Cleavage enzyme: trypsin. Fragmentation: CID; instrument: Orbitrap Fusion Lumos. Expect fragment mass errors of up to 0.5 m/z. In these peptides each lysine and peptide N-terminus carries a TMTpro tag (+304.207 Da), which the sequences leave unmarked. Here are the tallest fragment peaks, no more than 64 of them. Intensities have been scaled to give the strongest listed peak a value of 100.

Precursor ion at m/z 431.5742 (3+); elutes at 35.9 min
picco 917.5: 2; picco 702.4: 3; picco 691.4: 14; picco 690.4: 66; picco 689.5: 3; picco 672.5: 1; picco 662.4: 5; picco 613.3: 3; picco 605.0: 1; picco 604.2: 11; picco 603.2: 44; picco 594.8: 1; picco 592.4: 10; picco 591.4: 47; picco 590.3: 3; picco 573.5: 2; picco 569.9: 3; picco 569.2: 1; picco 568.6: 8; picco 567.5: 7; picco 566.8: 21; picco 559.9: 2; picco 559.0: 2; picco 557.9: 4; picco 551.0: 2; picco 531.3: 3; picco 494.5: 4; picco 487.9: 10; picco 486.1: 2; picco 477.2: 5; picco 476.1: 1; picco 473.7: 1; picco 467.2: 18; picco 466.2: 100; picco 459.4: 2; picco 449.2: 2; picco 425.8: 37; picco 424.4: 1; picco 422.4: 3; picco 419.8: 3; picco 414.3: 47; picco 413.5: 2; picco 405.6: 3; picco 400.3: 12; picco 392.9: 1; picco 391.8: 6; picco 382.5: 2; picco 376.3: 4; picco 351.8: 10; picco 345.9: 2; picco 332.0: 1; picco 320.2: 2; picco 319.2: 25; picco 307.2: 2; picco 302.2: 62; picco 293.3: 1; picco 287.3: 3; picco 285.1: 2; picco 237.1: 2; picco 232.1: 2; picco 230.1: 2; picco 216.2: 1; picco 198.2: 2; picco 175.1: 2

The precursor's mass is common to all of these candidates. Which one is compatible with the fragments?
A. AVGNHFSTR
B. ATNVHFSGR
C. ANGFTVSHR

Chosen: B (ATNVHFSGR). Matches (b and y ions) = 7 for A, 18 for B and 5 for C.

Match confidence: firm, 99%
Interpreted peaks: 466.2 is y4 | 690.4 is b4 | 302.2 is y5(2+) | 414.3 is b5(2+) | 591.4 is b3 | 603.2 is y5 | 425.8 is parent-H2O(3+) | 319.2 is y3 | 467.2 is y4 M+1 | 691.4 is b4 M+1 | 604.2 is y5 M+1 | 592.4 is b3 M+1 | 351.8 is y6(2+) | 487.9 is b6(2+) | 477.2 is b2 | 376.3 is b1 | 531.3 is b7(2+) | 702.4 is y6 | 559.9 is b8(2+) | 232.1 is y2 | 917.5 is y8